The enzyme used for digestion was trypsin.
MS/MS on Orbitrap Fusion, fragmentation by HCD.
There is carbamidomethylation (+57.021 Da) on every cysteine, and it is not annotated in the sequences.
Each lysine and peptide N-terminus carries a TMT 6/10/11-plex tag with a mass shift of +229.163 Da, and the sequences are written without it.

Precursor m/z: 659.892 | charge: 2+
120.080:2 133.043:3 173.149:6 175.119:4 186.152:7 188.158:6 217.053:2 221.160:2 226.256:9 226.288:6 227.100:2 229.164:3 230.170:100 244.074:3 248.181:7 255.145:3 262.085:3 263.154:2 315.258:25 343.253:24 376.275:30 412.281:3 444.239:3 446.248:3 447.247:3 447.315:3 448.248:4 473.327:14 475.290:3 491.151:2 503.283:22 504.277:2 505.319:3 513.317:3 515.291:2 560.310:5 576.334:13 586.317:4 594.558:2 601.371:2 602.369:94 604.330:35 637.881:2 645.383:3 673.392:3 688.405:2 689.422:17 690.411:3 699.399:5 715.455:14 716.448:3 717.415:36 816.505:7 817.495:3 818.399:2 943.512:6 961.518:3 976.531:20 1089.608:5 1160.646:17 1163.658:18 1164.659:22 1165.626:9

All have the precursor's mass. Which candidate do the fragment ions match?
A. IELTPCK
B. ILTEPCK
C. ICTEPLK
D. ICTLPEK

Option D. Matched b and y ions by option: 4 for A, 4 for B, 8 for C and 11 for D.

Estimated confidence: secure, 99%
Fragment assignments:
- C(cam) immonium, 133.043
- internal PE, 227.100
- tag ion, 230.170
- internal CT-H2O, 244.074
- internal CT, 262.085
- a1, 315.258
- b1, 343.253
- y1, 376.275
- a2, 475.290
- b2, 503.283
- y2, 505.319
- a3, 576.334
- b3-H2O, 586.317
- y3, 602.369
- b3, 604.330
- a4, 689.422
- b4-H2O, 699.399
- y4, 715.455
- b4, 717.415
- y5, 816.505
- b6, 943.512
- y6, 976.531